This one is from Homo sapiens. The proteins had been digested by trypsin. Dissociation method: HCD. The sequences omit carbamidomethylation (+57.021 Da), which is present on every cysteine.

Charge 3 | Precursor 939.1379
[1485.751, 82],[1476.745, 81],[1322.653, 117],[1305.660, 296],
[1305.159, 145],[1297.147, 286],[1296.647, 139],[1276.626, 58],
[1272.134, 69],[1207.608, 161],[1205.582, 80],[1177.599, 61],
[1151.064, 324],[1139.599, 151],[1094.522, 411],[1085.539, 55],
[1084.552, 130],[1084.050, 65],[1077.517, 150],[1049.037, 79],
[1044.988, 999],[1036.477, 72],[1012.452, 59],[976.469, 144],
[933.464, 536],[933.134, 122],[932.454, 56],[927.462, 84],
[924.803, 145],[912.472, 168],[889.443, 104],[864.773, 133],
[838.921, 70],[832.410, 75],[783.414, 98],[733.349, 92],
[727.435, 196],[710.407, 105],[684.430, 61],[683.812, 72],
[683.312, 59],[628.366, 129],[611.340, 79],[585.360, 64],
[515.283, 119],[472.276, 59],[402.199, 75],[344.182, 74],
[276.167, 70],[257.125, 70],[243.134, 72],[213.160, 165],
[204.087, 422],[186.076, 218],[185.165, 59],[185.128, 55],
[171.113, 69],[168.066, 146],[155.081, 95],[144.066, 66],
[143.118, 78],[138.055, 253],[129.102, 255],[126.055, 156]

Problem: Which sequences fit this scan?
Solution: [+43.0058]-KTEIIVPEAEKEEAQTSGVQEAETR [95%]

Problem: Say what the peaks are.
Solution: internal IV-CO 185.165 | internal IV 213.160 | internal EI 243.134 | y2 276.167 | internal TEI 344.182 | b3 402.199 | b4 515.283 | b5-NH3 611.340 | b5 628.366 | b6-NH3 710.407 | b6 727.435 | y6 733.349 | y7 832.410 | y8 889.443 | p-H2O 3+ 933.134 | p-NH3 3+ 933.464 | y9 976.469 | y19-NH3 2+ 1036.477 | y19 2+ 1044.988 | y10 1077.517 | y20 2+ 1094.522 | y21 2+ 1151.064 | y11 1205.582 | y22 2+ 1207.608 | y23 2+ 1272.134 | y24 2+ 1322.653